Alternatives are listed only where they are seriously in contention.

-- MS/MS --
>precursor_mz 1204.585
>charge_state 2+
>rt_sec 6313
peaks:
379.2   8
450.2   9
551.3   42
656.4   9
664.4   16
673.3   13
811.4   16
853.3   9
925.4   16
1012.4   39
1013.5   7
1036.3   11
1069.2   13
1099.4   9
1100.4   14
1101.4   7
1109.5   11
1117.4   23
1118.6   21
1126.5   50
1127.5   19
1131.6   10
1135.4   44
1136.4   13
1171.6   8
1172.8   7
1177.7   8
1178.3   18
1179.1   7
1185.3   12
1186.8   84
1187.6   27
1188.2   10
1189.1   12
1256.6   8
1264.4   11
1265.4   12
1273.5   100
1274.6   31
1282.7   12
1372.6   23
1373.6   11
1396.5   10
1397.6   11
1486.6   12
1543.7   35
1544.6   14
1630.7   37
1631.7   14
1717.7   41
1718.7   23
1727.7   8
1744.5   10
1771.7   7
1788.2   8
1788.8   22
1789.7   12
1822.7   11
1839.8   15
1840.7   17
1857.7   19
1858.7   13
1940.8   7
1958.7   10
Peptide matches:
1. ATVNSFASSGNVFNSNFITAMTK (0.99)
Mods: none | Formula: C105H162N28O35S | Calculated mass: 2407.1478 Da | Explained intensity: 75% | Backbone bonds with an ion: 16 of 22 | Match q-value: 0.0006 | From protein: Peroxidase (KIW84_042540, A0A9D4XB92) | Location: 291-313 | Taxon: Pisum sativum | Measured neutral mass: 2407.155 Da | Stretches of unproven order: A1-V3, N4-F6, M21-K23
Peak labels:
* 1273.5 = y11
* 1126.5 = y10
* 1135.4 = b12
* 551.3 = y5
* 1717.7 = y16
* 1012.4 = y9
* 1630.7 = y15
* 1543.7 = y14
* 1274.6 = y11 13C
* 1117.4 = b12-H2O
* 1372.6 = y12
* 1718.7 = y16 13C
* 1788.8 = y17
* 1857.7 = b18
* 1127.5 = y10 13C
* 1840.7 = b18-H2O 13C
* 811.4 = y7
* 664.4 = y6
* 925.4 = y8
* 1839.8 = b18-H2O
* 1544.6 = y14 13C
* 1631.7 = y15 13C
* 1136.4 = b12 13C
* 673.3 = b7-H2O
* 1069.2 = y20++
* 1858.7 = b18 13C
* 1789.7 = y17 13C
* 1265.4 = b13-NH3
* 1282.7 = b13
* 1486.6 = y13
* 1036.3 = b11
* 1264.4 = b13-H2O
* 1397.6 = b14 13C
* 1109.5 = y10-NH3 or y21-H2O++
* 1373.6 = y12 13C
* 1744.5 = b17
* 1958.7 = b19
* 1396.5 = b14
* 450.2 = y4
* 1727.7 = b17-NH3
* 379.2 = y3
* 1256.6 = y11-NH3
* 1013.5 = y9 13C
* 1940.8 = b19-H2O
* 1771.7 = y17-NH3

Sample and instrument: The sample analysed here came from Lathyrus oleraceus. Roots ground frozen, phenol extraction with methanol/ammonium acetate precipitation, TCEP/iodoacetamide, trypsin digestion, C18 stage-tip cleanup; label-free nanoLC (PepMap C18) DDA on LTQ-Orbitrap XL. The sample: strain: k-3358 (low responsive); material: root; treatment: Rhizobium leguminosarum bv. viciae RCAM 1026 + arbuscular mycorrhizal fungi; time: 4 weeks growth; medium: non-sterile soil. Proteins were digested with trypsin. The fragmentation method was CID. MS2 resolution: low (0.5 m/z tolerance).